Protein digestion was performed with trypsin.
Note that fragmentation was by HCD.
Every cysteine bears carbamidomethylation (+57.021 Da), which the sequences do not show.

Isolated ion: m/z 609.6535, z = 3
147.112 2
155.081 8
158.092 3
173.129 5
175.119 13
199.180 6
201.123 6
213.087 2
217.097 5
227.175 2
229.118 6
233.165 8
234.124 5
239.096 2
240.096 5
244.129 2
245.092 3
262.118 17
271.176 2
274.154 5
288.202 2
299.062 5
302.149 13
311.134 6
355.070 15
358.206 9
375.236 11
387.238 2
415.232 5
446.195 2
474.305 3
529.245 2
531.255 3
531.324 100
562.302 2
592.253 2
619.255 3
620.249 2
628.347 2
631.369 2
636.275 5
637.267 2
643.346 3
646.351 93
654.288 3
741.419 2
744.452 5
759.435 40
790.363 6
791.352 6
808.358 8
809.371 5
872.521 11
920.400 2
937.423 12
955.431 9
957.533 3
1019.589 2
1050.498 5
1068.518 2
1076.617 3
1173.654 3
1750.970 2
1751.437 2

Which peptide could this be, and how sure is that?
FNFSGTPGFLIN[+0.9840]GVSLR
P(correct): 0.99
Runners-up: none

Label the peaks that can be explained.
155.08: internal PG, 158.09: y1-NH3, 173.13: internal SL-CO, 175.12: y1, 199.18: internal LI-CO, 201.12: internal SL, 227.18: internal LI, 229.12: internal IN[+0.9840], 234.12: a2, 244.13: internal GVS, 245.09: b2-NH3, 262.12: b2, 271.18: y2-NH3, 288.20: y2, 302.15: internal PGF, 358.21: y3-NH3, 375.24: y3, 415.23: internal PGFL, 474.31: y4, 531.32: y5, 628.35: y6-H2O, 636.28: b6-H2O, 637.27: b6-NH3, 643.35: internal PGFLIN[+0.9840], 646.35: y6, 654.29: b6, 741.42: y7-H2O, 759.44: y7, 808.36: b8, 872.52: y8, 937.42: b9-H2O, 955.43: b9, 1019.59: y9, 1050.50: b10-H2O, 1068.52: b10, 1076.62: y10, 1173.65: y11

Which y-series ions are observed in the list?
y1, y2, y3, y4, y5, y6, y7, y8, y9, y10 and y11.

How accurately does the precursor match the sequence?
Since the calculated m/z is 609.6527, the error works out to +1.3 ppm.